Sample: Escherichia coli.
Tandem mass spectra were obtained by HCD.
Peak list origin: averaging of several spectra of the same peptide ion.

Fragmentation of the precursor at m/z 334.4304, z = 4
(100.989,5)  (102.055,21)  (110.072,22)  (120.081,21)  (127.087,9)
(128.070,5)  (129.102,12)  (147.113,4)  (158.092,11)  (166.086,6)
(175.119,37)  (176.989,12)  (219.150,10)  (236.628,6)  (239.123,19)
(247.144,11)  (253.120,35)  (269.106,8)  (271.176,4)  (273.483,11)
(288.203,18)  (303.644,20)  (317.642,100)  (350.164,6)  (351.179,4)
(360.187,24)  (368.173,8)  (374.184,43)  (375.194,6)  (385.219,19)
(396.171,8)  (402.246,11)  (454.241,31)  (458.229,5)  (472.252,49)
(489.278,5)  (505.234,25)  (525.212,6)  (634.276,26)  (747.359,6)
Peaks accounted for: 175.12 [y_1 +R]; 288.20 [y_2 +L]; 402.25 [y_3 +N]; 489.28 [y_4 +S]; 269.11 [b_2 +HM]; 368.17 [b_3 +V]; 505.23 [b_4 +H]; 253.12 [b_4++]; 634.28 [b_5 +E]; 317.64 [b_5++]; 747.36 [b_6 +L]; 374.18 [b_6++]; 158.09 [y_1-NH3]; 271.18 [y_2-NH3]; 385.22 [y_3-NH3]; 472.25 [y_4-NH3]; 236.63 [y_4-NH3++]; 350.16 [b_3-H2O]; 458.23 [b_8-H2O++]; 102.06 [Imm-E]; 110.07 [Imm-H]
Top candidate: HMVHELVSNLR (firm)
Formula: C57H95N19O16S | Calculated monoisotopic mass: 1333.6925 Da | Intensity explained: 68% | Backbone bonds with an ion: 9 of 10 | Protein's organism: Escherichia coli